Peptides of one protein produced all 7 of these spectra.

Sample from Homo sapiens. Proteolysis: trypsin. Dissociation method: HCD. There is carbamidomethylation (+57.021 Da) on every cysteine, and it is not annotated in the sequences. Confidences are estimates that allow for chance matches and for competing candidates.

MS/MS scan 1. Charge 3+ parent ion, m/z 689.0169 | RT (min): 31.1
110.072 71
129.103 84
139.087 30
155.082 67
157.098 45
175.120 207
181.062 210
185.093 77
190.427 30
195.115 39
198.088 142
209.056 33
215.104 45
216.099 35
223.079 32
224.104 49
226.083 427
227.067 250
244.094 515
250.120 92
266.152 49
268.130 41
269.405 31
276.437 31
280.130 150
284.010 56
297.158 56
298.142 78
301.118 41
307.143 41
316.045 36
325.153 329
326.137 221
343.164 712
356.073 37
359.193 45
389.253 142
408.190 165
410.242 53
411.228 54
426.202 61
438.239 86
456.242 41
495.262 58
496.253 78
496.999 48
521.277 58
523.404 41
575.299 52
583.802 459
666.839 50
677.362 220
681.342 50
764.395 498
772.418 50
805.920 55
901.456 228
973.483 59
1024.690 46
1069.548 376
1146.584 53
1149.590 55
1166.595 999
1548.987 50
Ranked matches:
#1 QDVLGPSTTPPAHSSSNTIR (99%)
Peak assignments:
110.072 71 imm. H
129.103 84 ?
139.087 30 ?
155.082 67 internal GP
157.098 45 internal PS-CO
175.120 207 y1
181.062 210 ?
185.093 77 internal PS
190.427 30 ?
195.115 39 internal PP
198.088 142 ?
209.056 33 ?
215.104 45 internal DV
216.099 35 a2
223.079 32 ?
224.104 49 ?
226.083 427 b2-H2O
227.067 250 b2-NH3
244.094 515 b2
250.120 92 ?
266.152 49 internal PPA
268.130 41 ?
269.405 31 ?
276.437 31 ?
280.130 150 ?
284.010 56 ?
297.158 56 ?
298.142 78 ?
301.118 41 ?
307.143 41 ?
316.045 36 ?
325.153 329 b3-H2O
326.137 221 b3-NH3
343.164 712 b3
356.073 37 ?
359.193 45 ?
389.253 142 y3
408.190 165 ?
410.242 53 ?
411.228 54 ?
426.202 61 ?
438.239 86 b4-H2O
456.242 41 ?
495.262 58 b5-H2O
496.253 78 ?
496.999 48 ?
521.277 58 ?
523.404 41 ?
575.299 52 ?
583.802 459 y11++
666.839 50 ?
677.362 220 y6
681.342 50 ?
764.395 498 y7
772.418 50 ?
805.920 55 ?
901.456 228 y8
973.483 59 ?
1024.690 46 ?
1069.548 376 y10
1146.584 53 b12-H2O
1149.590 55 ?
1166.595 999 y11
1548.987 50 ?

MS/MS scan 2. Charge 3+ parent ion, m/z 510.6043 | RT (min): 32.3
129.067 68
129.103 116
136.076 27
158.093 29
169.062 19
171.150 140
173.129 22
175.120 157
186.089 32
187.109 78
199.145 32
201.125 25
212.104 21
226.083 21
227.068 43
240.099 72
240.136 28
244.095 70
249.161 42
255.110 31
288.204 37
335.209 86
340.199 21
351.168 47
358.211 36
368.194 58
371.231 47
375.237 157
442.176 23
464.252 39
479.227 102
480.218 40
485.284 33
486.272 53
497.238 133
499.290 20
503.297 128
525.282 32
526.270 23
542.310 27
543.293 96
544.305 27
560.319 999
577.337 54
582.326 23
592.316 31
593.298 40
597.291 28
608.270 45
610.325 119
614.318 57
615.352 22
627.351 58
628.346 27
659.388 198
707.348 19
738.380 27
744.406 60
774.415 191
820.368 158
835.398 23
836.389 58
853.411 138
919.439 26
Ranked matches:
#1 EQKELQDVGQSLR (99%)
Peak assignments:
129.067 68 ?
129.103 116 ?
136.076 27 ?
158.093 29 y1-NH3
169.062 19 ?
171.150 140 ?
173.129 22 internal SL-CO
175.120 157 y1
186.089 32 internal GQ
187.109 78 ?
199.145 32 ?
201.125 25 internal SL
212.104 21 ?
226.083 21 ?
227.068 43 ?
240.099 72 b2-H2O
240.136 28 ?
244.095 70 internal QD
249.161 42 ?
255.110 31 ?
288.204 37 y2
335.209 86 ?
340.199 21 ?
351.168 47 ?
358.211 36 a3
368.194 58 b3-H2O
371.231 47 internal KEL
375.237 157 y3
442.176 23 ?
464.252 39 ?
479.227 102 ?
480.218 40 ?
485.284 33 y4-H2O
486.272 53 y4-NH3
497.238 133 b4-H2O
499.290 20 internal QKEL
503.297 128 y4
525.282 32 ?
526.270 23 ?
542.310 27 y5-H2O
543.293 96 y5-NH3
544.305 27 ?
560.319 999 y5
577.337 54 ?
582.326 23 ?
592.316 31 ?
593.298 40 ?
597.291 28 ?
608.270 45 ?
610.325 119 b5-H2O
614.318 57 ?
615.352 22 ?
627.351 58 ?
628.346 27 ?
659.388 198 y6
707.348 19 ?
738.380 27 b6-H2O
744.406 60 ?
774.415 191 y7
820.368 158 ?
835.398 23 ?
836.389 58 ?
853.411 138 b7-H2O
919.439 26 ?

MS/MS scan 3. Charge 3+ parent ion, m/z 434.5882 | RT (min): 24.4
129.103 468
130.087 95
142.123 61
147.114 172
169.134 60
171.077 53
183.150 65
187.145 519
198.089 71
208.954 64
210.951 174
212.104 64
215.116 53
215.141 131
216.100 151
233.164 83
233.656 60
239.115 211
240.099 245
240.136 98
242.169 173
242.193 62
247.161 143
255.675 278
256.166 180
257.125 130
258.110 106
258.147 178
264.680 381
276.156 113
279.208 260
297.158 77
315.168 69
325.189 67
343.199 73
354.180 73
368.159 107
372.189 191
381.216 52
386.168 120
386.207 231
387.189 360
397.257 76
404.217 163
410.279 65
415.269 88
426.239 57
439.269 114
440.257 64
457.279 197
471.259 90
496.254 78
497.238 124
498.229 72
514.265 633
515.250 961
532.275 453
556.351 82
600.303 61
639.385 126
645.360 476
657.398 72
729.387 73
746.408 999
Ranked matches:
#1 LKNTVTIQQEK (99%)
Peak assignments:
129.103 468 y1-H2O
130.087 95 y1-NH3
142.123 61 ?
147.114 172 y1
169.134 60 ?
171.077 53 ?
183.150 65 ?
187.145 519 internal TI-CO
198.089 71 internal NT-H2O
208.954 64 ?
210.951 174 ?
212.104 64 ?
215.116 53 ?
215.141 131 internal TI
216.100 151 internal NT
233.164 83 ?
233.656 60 ?
239.115 211 ?
240.099 245 internal QE-H2O
240.136 98 ?
242.169 173 ?
242.193 62 ?
247.161 143 ?
255.675 278 ?
256.166 180 ?
257.125 130 internal QQ
258.110 106 internal QE
258.147 178 y2-H2O
264.680 381 ?
276.156 113 y2
279.208 260 ?
297.158 77 internal NTV-H2O
315.168 69 internal NTV
325.189 67 internal TIQ-H2O
343.199 73 internal TIQ
354.180 73 ?
368.159 107 internal QQE-H2O
372.189 191 ?
381.216 52 ?
386.168 120 internal QQE
386.207 231 y3-H2O
387.189 360 y3-NH3
397.257 76 ?
404.217 163 y3
410.279 65 ?
415.269 88 ?
426.239 57 ?
439.269 114 b4-H2O
440.257 64 b4-NH3
457.279 197 b4
471.259 90 internal TIQQ
496.254 78 ?
497.238 124 ?
498.229 72 ?
514.265 633 y4-H2O
515.250 961 y4-NH3
532.275 453 y4
556.351 82 b5
600.303 61 ?
639.385 126 b6-H2O
645.360 476 y5
657.398 72 b6
729.387 73 y6-NH3
746.408 999 y6

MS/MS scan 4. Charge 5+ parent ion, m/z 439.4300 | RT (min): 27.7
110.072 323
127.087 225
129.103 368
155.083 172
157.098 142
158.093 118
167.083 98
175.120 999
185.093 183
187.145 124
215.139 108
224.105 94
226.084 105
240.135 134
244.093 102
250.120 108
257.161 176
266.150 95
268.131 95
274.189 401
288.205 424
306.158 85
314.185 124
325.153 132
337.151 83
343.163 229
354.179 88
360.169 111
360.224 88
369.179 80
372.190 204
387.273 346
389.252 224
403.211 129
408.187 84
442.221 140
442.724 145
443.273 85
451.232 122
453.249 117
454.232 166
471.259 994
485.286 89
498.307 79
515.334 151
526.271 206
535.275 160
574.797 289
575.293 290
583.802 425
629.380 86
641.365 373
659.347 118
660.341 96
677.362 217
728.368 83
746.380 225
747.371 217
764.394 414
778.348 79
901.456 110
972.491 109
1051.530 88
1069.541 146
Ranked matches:
#1 KQDVLGPSTTPPAHSSSNTIR (90%)
Peak assignments:
110.072 323 imm. H
127.087 225 internal GP-CO
129.103 368 ?
155.083 172 internal GP
157.098 142 internal PS-CO
158.093 118 y1-NH3
167.083 98 internal PS-H2O
175.120 999 y1
185.093 183 internal PS
187.145 124 internal TI-CO
215.139 108 internal TI
224.105 94 ?
226.084 105 ?
240.135 134 b2-NH3
244.093 102 internal QD
250.120 108 ?
257.161 176 b2
266.150 95 internal PPA
268.131 95 ?
274.189 401 ?
288.205 424 y2
306.158 85 internal PAH
314.185 124 ?
325.153 132 ?
337.151 83 ?
343.163 229 internal QDV
354.179 88 b3-H2O
360.169 111 ?
360.224 88 ?
369.179 80 ?
372.190 204 b3
387.273 346 ?
389.252 224 y3
403.211 129 internal PPAH
408.187 84 ?
442.221 140 y8-H2O++
442.724 145 y8-H2O++ M+1
443.273 85 ?
451.232 122 y8++
453.249 117 b4-H2O
454.232 166 b4-NH3
471.259 994 b4
485.286 89 y4-H2O
498.307 79 ?
515.334 151 ?
526.271 206 y10-H2O++
535.275 160 y10++
574.797 289 y11-H2O++
575.293 290 y11-NH3++
583.802 425 y11++
629.380 86 ?
641.365 373 b6
659.347 118 y6-H2O
660.341 96 y6-NH3
677.362 217 y6
728.368 83 y14++
746.380 225 y7-H2O
747.371 217 y7-NH3
764.394 414 y7
778.348 79 ?
901.456 110 y8
972.491 109 y9
1051.530 88 y10-H2O
1069.541 146 y10

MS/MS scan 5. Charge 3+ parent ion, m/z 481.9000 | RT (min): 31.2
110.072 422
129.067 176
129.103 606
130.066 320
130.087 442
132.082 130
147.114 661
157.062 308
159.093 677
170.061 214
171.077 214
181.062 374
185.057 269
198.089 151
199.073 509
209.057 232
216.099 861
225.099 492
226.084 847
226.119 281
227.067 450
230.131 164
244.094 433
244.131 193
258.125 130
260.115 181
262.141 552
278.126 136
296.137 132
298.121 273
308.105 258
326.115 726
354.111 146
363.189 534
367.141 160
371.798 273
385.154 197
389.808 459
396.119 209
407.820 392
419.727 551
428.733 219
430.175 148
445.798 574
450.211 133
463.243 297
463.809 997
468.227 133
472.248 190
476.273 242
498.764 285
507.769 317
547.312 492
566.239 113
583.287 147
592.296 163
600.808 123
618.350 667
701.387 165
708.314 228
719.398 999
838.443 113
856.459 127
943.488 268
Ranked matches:
#1 NEWASHTAALTN(+0.98)K (99%)
Peak assignments:
110.072 422 imm. H
129.067 176 ?
129.103 606 y1-H2O
130.066 320 ?
130.087 442 y1-NH3
132.082 130 ?
147.114 661 y1
157.062 308 ?
159.093 677 imm. W
170.061 214 ?
171.077 214 ?
181.062 374 ?
185.057 269 ?
198.089 151 ?
199.073 509 ?
209.057 232 ?
216.099 861 a2
225.099 492 internal SH
226.084 847 b2-H2O
226.119 281 ?
227.067 450 b2-NH3
230.131 164 y4-NH3++
244.094 433 b2
244.131 193 y2-H2O
258.125 130 internal WA
260.115 181 ?
262.141 552 y2
278.126 136 internal ASH-H2O
296.137 132 internal ASH
298.121 273 ?
308.105 258 ?
326.115 726 ?
354.111 146 ?
363.189 534 y3
367.141 160 ?
371.798 273 ?
385.154 197 ?
389.808 459 ?
396.119 209 ?
407.820 392 ?
419.727 551 y8-H2O++
428.733 219 y8++
430.175 148 b3
445.798 574 ?
450.211 133 ?
463.243 297 y9-H2O++
463.809 997 ?
468.227 133 ?
472.248 190 y9++
476.273 242 y4
498.764 285 y10-H2O++
507.769 317 y10++
547.312 492 y5
566.239 113 ?
583.287 147 ?
592.296 163 y11-NH3++
600.808 123 y11++
618.350 667 y6
701.387 165 y7-H2O
708.314 228 ?
719.398 999 y7
838.443 113 y8-H2O
856.459 127 y8
943.488 268 y9

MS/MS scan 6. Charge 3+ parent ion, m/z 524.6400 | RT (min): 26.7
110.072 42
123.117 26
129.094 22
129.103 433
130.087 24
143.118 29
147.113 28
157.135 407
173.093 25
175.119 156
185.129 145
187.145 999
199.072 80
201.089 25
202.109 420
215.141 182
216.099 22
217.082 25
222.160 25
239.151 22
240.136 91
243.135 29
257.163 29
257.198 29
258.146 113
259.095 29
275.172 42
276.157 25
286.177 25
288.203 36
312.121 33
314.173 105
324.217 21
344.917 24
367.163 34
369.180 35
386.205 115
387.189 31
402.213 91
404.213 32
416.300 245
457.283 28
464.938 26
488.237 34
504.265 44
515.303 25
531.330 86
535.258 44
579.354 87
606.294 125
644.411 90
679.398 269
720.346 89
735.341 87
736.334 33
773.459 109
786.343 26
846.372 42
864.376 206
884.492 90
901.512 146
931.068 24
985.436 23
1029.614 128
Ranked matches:
#1 TLAEKKQELDKLR (90%)
Peak assignments:
110.072 42 ?
123.117 26 ?
129.094 22 ?
129.103 433 ?
130.087 24 ?
143.118 29 ?
147.113 28 ?
157.135 407 internal LA-CO
173.093 25 internal AE-CO
175.119 156 y1
185.129 145 internal LA
187.145 999 a2
199.072 80 ?
201.089 25 internal AE
202.109 420 ?
215.141 182 b2
216.099 22 ?
217.082 25 ?
222.160 25 ?
239.151 22 ?
240.136 91 internal EK-H2O
243.135 29 internal EL
257.163 29 y4-H2O++
257.198 29 internal KK
258.146 113 internal EK
259.095 29 ?
275.172 42 ?
276.157 25 ?
286.177 25 b3
288.203 36 y2
312.121 33 ?
314.173 105 internal LAE
324.217 21 ?
344.917 24 ?
367.163 34 ?
369.180 35 ?
386.205 115 internal KQE
387.189 31 ?
402.213 91 ?
404.213 32 ?
416.300 245 y3
457.283 28 ?
464.938 26 ?
488.237 34 ?
504.265 44 ?
515.303 25 y8++
531.330 86 y4
535.258 44 ?
579.354 87 y9++
606.294 125 ?
644.411 90 y5
679.398 269 y11++
720.346 89 ?
735.341 87 ?
736.334 33 ?
773.459 109 y6
786.343 26 ?
846.372 42 ?
864.376 206 ?
884.492 90 y7-NH3
901.512 146 y7
931.068 24 ?
985.436 23 ?
1029.614 128 y8

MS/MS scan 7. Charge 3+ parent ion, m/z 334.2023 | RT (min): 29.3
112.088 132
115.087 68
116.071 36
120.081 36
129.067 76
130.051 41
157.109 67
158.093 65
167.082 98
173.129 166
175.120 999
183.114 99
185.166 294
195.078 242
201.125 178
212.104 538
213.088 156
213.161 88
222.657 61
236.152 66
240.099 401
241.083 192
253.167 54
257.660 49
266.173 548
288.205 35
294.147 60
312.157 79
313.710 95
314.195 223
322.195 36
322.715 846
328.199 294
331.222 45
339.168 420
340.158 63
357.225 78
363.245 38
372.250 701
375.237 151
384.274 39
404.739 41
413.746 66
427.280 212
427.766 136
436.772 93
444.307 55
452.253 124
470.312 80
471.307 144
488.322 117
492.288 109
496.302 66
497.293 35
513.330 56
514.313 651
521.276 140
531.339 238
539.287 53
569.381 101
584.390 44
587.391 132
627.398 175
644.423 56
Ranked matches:
#1 QEVLSLRR (99%)
Peak assignments:
112.088 132 imm. R-NH3
115.087 68 ?
116.071 36 ?
120.081 36 ?
129.067 76 ?
130.051 41 ?
157.109 67 y1-H2O
158.093 65 y1-NH3
167.082 98 ?
173.129 166 internal LS-CO
175.120 999 y1
183.114 99 internal LS-H2O
185.166 294 internal VL-CO
195.078 242 ?
201.125 178 internal LS
212.104 538 ?
213.088 156 ?
213.161 88 internal VL
222.657 61 y3++
236.152 66 ?
240.099 401 b2-H2O
241.083 192 b2-NH3
253.167 54 ?
257.660 49 y4-NH3++
266.173 548 y4++
288.205 35 ?
294.147 60 ?
312.157 79 ?
313.710 95 y5-H2O++
314.195 223 y2-NH3
322.195 36 ?
322.715 846 y5++
328.199 294 precursor-H2O+++
331.222 45 y2
339.168 420 b3-H2O
340.158 63 ?
357.225 78 internal SLR
363.245 38 y6-H2O++
372.250 701 y6++
375.237 151 ?
384.274 39 ?
404.739 41 b7-H2O++
413.746 66 b7++
427.280 212 y3-NH3
427.766 136 y7-H2O++
436.772 93 y7++
444.307 55 y3
452.253 124 b4-H2O
470.312 80 internal LSLR
471.307 144 ?
488.322 117 ?
492.288 109 ?
496.302 66 ?
497.293 35 ?
513.330 56 y4-H2O
514.313 651 y4-NH3
521.276 140 ?
531.339 238 y4
539.287 53 b5-H2O
569.381 101 ?
584.390 44 ?
587.391 132 ?
627.398 175 y5-NH3
644.423 56 y5

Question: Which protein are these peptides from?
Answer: Spindle assembly abnormal protein 6 homolog (SASS6, Q6UVJ0).

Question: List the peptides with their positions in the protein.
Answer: TLAEKKQELDKLR (184-196), NEWASHTAALTNK (197-209), QEVLSLRR (294-301), LKNTVTIQQEK (403-413), EQKELQDVGQSLR (425-437), KQDVLGPSTTPPAHSSSNTIR (486-506), QDVLGPSTTPPAHSSSNTIR (487-506).

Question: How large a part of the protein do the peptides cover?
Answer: 12% coverage, from 79 of 657 residues.